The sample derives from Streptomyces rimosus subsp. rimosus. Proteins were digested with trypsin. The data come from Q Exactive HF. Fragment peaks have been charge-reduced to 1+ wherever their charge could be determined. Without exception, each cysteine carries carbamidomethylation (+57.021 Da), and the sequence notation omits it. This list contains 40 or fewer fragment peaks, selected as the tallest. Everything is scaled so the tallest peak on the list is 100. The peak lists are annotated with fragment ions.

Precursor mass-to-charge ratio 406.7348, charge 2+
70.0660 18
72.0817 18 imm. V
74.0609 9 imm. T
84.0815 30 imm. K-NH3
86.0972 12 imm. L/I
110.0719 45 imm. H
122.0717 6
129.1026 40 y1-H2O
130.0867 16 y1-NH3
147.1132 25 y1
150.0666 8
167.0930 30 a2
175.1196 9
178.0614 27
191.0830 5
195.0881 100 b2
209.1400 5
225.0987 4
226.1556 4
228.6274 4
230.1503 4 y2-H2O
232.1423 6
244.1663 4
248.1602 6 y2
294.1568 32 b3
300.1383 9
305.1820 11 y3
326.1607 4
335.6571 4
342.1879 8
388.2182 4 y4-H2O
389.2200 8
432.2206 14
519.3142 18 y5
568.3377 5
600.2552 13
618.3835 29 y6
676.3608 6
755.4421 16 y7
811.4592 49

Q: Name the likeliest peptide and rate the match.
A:
1. GHVLTGTK 99%

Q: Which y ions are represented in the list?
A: y1, y2, y3, y5, y6 and y7.

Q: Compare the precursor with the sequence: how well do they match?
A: With a calculated m/z of 406.7349, the error comes to -0.2 ppm.